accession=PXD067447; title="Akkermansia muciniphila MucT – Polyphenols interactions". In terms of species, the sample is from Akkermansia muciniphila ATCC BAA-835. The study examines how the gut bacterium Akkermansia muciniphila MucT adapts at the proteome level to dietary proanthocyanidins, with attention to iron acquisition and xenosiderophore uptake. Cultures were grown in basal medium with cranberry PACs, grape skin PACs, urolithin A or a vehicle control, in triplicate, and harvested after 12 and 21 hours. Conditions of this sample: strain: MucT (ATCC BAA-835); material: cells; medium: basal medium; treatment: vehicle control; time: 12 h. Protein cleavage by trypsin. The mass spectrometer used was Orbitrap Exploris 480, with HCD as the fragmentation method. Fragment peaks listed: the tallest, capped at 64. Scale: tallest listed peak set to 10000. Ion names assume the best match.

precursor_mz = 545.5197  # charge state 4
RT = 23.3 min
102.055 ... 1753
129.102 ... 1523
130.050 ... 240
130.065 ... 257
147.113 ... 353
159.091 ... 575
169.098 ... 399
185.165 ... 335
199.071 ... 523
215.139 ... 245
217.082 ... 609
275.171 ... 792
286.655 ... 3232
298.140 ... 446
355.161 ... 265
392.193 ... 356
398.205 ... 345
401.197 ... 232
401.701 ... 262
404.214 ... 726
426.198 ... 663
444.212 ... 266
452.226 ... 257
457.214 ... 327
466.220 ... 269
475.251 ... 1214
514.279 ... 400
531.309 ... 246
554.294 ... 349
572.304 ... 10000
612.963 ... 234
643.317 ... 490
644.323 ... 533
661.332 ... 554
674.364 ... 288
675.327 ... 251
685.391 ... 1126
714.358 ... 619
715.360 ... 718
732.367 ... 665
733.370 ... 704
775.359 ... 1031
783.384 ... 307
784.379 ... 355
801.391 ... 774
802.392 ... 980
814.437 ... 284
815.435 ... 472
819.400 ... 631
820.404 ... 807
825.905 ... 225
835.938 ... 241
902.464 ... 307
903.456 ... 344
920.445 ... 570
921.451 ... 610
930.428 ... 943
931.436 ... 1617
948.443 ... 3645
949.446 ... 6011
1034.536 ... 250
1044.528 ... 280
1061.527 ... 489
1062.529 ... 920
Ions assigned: none made
Possible sequences: no confident match
Precursor neutral mass: 2178.050 Da